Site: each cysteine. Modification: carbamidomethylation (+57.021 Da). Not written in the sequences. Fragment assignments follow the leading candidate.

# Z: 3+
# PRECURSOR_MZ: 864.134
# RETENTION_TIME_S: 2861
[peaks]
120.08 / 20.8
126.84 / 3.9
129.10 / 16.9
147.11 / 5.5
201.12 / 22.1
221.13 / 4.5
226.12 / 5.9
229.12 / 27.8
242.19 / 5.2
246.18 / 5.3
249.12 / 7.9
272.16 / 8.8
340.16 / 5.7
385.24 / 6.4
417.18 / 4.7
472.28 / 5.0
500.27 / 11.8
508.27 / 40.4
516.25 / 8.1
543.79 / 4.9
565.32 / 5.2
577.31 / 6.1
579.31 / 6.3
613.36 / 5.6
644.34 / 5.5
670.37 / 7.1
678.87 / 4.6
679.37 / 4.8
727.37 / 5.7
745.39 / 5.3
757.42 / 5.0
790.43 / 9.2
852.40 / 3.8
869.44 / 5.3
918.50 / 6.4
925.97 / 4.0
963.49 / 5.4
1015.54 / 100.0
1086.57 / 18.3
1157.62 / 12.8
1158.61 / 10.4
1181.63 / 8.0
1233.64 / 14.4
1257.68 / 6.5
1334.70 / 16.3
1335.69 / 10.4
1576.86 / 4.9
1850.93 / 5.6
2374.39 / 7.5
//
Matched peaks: imm. F (120.08) | y1-H2O (129.10) | y1 (147.11) | a2 (201.12) | int TF-CO (221.13) | int PQ (226.12) | b2 (229.12) | y2 (246.18) | int TF (249.12) | int TGI (272.16) | int PQN (340.16) | int TGII (385.24) | int P[Oxidation]GM[Oxidation]V (417.18) | b5 (500.27) | y9^2+ (508.27) | int P[Oxidation]GM[Oxidation]VV (516.25) | y10^2+ (543.79) | y5 (577.31) | b11^2+ (579.31) | b6 (613.36) | b13-H2O^2+ (670.37) | b13^2+ (679.37) | y7 (790.43) | y8 (918.50) | y9 (1015.54) | y10 (1086.57) | b11 (1157.62) | y22^2+ (1181.63) | y11 (1233.64) | y12 (1334.70)
Candidate: VETGIIKP[Oxidation]GM[Oxidation]VVTFAPQNVTTEVK
Match probability: 70%
Next best: another sequence or form 30%
Neutral mass: 2589.380 Da

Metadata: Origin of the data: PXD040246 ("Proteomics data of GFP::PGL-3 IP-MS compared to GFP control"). Sample from Caenorhabditis elegans. Recorded for this sample: material: embryos; treatment: heat stress (26 °C); extract: GFP-Trap immunoprecipitation. enzyme=trypsin. Setup: Orbitrap Exploris 480, HCD.